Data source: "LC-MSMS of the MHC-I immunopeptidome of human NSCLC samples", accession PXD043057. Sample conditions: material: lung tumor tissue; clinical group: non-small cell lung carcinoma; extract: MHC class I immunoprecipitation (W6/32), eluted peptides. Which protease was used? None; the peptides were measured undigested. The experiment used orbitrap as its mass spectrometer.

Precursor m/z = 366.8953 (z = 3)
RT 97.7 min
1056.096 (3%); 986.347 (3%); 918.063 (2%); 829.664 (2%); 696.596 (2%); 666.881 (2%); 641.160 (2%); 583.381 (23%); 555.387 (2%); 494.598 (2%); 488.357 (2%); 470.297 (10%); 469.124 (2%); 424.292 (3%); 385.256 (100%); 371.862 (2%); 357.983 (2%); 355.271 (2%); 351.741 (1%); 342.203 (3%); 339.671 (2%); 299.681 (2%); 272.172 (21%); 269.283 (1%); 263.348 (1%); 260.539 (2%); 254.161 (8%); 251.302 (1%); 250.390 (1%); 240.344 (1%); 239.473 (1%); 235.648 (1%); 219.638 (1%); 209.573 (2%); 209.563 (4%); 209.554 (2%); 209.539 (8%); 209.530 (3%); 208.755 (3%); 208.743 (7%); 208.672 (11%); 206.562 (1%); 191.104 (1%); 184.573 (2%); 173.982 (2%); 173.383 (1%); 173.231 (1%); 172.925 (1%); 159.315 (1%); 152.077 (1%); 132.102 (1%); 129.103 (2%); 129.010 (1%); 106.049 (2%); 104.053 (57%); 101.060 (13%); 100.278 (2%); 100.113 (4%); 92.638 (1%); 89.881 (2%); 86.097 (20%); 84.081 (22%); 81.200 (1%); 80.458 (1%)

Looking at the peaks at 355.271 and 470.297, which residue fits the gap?
Observed difference: 115.026. Matching residue: aspartate (D). Residue mass: 115.027.

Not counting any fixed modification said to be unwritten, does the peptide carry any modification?
No, nothing to report.

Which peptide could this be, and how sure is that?
KLLDLMPRL
Confidence: near certain

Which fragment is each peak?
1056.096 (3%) n/a; 986.347 (3%) n/a; 918.063 (2%) n/a; 829.664 (2%) n/a; 696.596 (2%) n/a; 666.881 (2%) n/a; 641.160 (2%) n/a; 583.381 (23%) b5; 555.387 (2%) a5; 494.598 (2%) n/a; 488.357 (2%) n/a; 470.297 (10%) b4; 469.124 (2%) n/a; 424.292 (3%) n/a; 385.256 (100%) y3; 371.862 (2%) n/a; 357.983 (2%) n/a; 355.271 (2%) b3; 351.741 (1%) n/a; 342.203 (3%) int. LLD; 339.671 (2%) n/a; 299.681 (2%) n/a; 272.172 (21%) n/a; 269.283 (1%) n/a; 263.348 (1%) n/a; 260.539 (2%) n/a; 254.161 (8%) int. PR; 251.302 (1%) n/a; 250.390 (1%) n/a; 240.344 (1%) n/a; 239.473 (1%) n/a; 235.648 (1%) n/a; 219.638 (1%) n/a; 209.573 (2%) n/a; 209.563 (4%) n/a; 209.554 (2%) n/a; 209.539 (8%) n/a; 209.530 (3%) n/a; 208.755 (3%) n/a; 208.743 (7%) n/a; 208.672 (11%) n/a; 206.562 (1%) n/a; 191.104 (1%) n/a; 184.573 (2%) n/a; 173.982 (2%) n/a; 173.383 (1%) n/a; 173.231 (1%) n/a; 172.925 (1%) n/a; 159.315 (1%) n/a; 152.077 (1%) n/a; 132.102 (1%) y1; 129.103 (2%) n/a; 129.010 (1%) n/a; 106.049 (2%) n/a; 104.053 (57%) imm(M); 101.060 (13%) n/a; 100.278 (2%) n/a; 100.113 (4%) n/a; 92.638 (1%) n/a; 89.881 (2%) n/a; 86.097 (20%) imm(L/I); 84.081 (22%) imm(K-NH3); 81.200 (1%) n/a; 80.458 (1%) n/a